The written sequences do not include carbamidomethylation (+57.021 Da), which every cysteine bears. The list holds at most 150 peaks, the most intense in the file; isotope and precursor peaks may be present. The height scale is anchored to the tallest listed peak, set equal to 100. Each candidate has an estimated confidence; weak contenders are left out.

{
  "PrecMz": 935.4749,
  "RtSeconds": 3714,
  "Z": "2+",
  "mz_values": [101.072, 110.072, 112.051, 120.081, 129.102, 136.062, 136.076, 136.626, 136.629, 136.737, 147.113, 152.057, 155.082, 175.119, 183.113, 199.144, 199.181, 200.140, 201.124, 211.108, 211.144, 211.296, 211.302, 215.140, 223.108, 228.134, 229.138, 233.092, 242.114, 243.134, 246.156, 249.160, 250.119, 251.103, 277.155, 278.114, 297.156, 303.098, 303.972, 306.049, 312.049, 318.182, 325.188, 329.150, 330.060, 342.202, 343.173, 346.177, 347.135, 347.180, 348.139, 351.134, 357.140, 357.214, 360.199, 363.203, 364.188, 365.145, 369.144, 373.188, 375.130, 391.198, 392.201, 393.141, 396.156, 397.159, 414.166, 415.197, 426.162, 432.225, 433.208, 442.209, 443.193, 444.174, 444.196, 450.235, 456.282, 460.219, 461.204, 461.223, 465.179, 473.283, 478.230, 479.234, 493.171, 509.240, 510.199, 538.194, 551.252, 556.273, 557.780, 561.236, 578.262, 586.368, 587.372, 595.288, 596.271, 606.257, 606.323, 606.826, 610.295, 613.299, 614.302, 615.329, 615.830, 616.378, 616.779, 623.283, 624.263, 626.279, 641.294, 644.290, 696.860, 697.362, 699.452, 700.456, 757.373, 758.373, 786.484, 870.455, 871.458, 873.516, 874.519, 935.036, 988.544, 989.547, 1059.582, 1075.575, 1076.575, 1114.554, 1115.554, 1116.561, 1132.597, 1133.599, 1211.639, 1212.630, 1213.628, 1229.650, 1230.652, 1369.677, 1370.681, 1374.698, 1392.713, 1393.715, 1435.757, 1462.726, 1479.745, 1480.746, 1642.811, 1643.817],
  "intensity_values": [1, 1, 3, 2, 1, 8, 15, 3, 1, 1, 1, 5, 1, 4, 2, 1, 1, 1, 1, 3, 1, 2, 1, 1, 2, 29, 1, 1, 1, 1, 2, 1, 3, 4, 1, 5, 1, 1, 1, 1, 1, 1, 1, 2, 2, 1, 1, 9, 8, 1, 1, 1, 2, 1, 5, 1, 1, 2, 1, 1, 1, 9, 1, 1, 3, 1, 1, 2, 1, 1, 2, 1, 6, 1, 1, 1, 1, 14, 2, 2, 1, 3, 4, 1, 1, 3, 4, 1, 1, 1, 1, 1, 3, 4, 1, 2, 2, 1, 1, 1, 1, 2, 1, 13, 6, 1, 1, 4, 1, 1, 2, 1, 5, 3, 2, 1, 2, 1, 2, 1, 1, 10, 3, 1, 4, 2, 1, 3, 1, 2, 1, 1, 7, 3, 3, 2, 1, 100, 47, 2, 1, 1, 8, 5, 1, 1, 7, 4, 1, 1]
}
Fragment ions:
| m/z | ion |
|---|---|
| 175.119 | y1 +R |
| 246.156 | y2 +A |
| 360.199 | y3 +N |
| 473.283 | y4 +I |
| 586.368 | y5 +L |
| 699.452 | y6 +L |
| 786.484 | y7 +S |
| 873.516 | y8 +S |
| 988.544 | y9 +D |
| 1075.575 | y10 +S |
| 1132.597 | y11 +G |
| 1229.650 | y12 +P |
| 615.329 | y12^2+ |
| 1392.713 | y13 +Y |
| 696.860 | y13^2+ |
| 1479.745 | y14 +S |
| 1642.811 | y15 +Y |
| 228.134 | b2 +LN |
| 391.198 | b3 +Y |
| 478.230 | b4 +S |
| 641.294 | b5 +Y |
| 343.173 | y3-NH3 |
| 1211.639 | y12-H2O |
| 606.323 | y12-H2O^2+ |
| 1374.698 | y13-H2O |
| 1462.726 | y14-NH3 |
| 211.108 | b2-NH3 |
| 373.188 | b3-H2O |
| 460.219 | b4-H2O |
| 461.204 | b4-NH3 |
| 623.283 | b5-H2O |
| 624.263 | b5-NH3 |
| 200.140 | a2 |
| 363.203 | a3 |
| 450.235 | a4 |
| 613.299 | a5 |
| 155.082 | int(PG) |
| 183.113 | int(SL-H2O) |
| 201.124 | int(SL) |
| 223.108 | int(YS-CO) |
| 233.092 | int(YS-H2O) |
| 242.114 | int(PGS) |
| 250.119 | int(NY-CO) |
| 251.103 | int(YS) |
| 278.114 | int(NY) |
| 347.135 | int(NYS-H2O) |
| 357.140 | int(PGSD) |
| 365.145 | int(NYS) |
| 396.156 | int(YSY-H2O) |
| 414.166 | int(YSY) |
| 444.174 | int(PGSDS) |
| 136.076 | immonium Y |
| 229.138 | b2 isotope |
| 348.139 | int(NYS-H2O) isotope |
| 392.201 | b3 isotope |
| 397.159 | int(YSY-H2O) isotope |
| 461.223 | b4-H2O isotope |
| 479.234 | b4 isotope |
| 587.372 | y5 isotope |
| 606.826 | y12-H2O^2+ isotope |
| 614.302 | a5 isotope |
| 615.830 | y12^2+ isotope |
| 697.362 | y13^2+ isotope |
| 700.456 | y6 isotope |
| 874.519 | y8 isotope |
| 989.547 | y9 isotope |
| 1076.575 | y10 isotope |
| 1133.599 | y11 isotope |
| 1230.652 | y12 isotope |
| 1393.715 | y13 isotope |
| 1480.746 | y14 isotope |
| 1643.817 | y15 isotope |
Potential peptides: {"LNYSYPGSDSSLLINAR": "firm"}
Modified residues: none
Chemical formula: C82H128N22O28
Monoisotopic mass: 1868.9268 Da
Explained intensity: 77%
Cleavages seen: 15 of 16
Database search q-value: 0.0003
Residues the ladder does not order: L1-N2

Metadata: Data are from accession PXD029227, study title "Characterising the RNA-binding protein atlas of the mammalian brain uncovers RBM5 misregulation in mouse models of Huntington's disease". The specimen is from Mus musculus. The protein sample was treated with trypsin for digestion. How were the ions fragmented? By HCD.